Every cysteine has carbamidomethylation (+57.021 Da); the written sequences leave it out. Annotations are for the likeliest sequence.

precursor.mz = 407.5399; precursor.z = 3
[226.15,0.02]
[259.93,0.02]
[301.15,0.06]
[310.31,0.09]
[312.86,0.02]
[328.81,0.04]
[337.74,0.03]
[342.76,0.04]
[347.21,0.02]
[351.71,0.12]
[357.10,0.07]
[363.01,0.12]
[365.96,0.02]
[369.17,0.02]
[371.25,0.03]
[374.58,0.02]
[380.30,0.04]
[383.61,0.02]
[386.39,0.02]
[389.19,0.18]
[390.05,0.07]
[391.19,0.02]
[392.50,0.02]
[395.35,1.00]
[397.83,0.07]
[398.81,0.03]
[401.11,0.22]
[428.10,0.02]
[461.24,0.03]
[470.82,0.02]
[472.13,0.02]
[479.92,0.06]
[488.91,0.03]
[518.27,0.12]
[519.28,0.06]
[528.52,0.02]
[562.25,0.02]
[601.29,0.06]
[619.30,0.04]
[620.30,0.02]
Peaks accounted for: y3 (347.21), y4 (461.24), y5 (518.27), y6 (619.30), y6++ (310.31), y9++ (488.91), b3 (357.10), b5 (601.29), b6++ (351.71), y10-H2O+++ (363.01), precursor-H2O+++ (401.11), y6 isotope (620.30)
Top hit: DKLDETGNSLK selected as M+1, uncertain; DKLDETGN[Deamidated]SLK, outside chance
Protein: DNA topoisomerase 2-alpha (TOP2A, P11388)
Residues: 277-287
Species: Homo sapiens
Measured neutral mass: 1219.598 Da (M+1 peak)

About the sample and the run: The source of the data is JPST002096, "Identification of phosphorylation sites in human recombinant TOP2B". Organism: Homo sapiens. Conditions of this sample: strain: HEK293 (protein source); material: recombinant deubiquitinated TOP2B protein, gel band; treatment: ERK2 kinase; method: nano C18 LC-MS/MS, LTQ-Orbitrap Velos Pro, CID top-10. Enzymatic digestion was performed using trypsin. The data were collected using CID fragmentation. Fragment m/z values are accurate only to about 0.5.